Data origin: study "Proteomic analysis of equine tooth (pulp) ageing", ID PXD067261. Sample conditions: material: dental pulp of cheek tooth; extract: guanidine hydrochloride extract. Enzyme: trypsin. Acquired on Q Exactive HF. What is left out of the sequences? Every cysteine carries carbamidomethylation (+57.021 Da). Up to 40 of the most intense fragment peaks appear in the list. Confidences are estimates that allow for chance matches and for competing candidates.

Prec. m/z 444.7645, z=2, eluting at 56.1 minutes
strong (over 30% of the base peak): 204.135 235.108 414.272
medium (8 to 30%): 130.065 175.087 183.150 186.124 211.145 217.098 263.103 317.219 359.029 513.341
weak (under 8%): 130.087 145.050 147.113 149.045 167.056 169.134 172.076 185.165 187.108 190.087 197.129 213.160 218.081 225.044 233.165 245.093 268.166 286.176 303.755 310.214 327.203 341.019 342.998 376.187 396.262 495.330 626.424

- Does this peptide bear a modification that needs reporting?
  No modifications to list.

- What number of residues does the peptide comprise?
  It has 8 residues.

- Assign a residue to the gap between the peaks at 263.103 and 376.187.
  The distance between the peaks is 113.084, which fits the residue mass of leucine or isoleucine (L/I), 113.084.

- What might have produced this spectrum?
  DFLVPIGK
ID confidence: 99%

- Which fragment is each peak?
  147.113 → y1
204.135 → y2
317.219 → y3
414.272 → y4
513.341 → y5
626.424 → y6
263.103 → b2
376.187 → b3
130.087 → y1-17
186.124 → y2-18
187.108 → y2-17
396.262 → y4-18
245.093 → b2-18
235.108 → a2
169.134 → internal VP-28
183.150 → internal PI-28
185.165 → internal LV-28
197.129 → internal VP
211.145 → internal PI
213.160 → internal LV
268.166 → internal PIG
310.214 → internal LVP

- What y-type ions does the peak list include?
  y1, y2, y3, y4, y5 and y6.

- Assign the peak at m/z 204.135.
  What appears at m/z 204.135 is y2, namely the last 2 residues (GK), charge 1+.

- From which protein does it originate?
  Pyruvate dehydrogenase E1 component subunit beta (PDHB, A0A9L0THY9), residues 218 to 225; the same sequence is also encoded elsewhere (other genes: 1).

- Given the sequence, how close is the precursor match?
  Referenced to the computed m/z of 444.7631, the error is +3.1 ppm.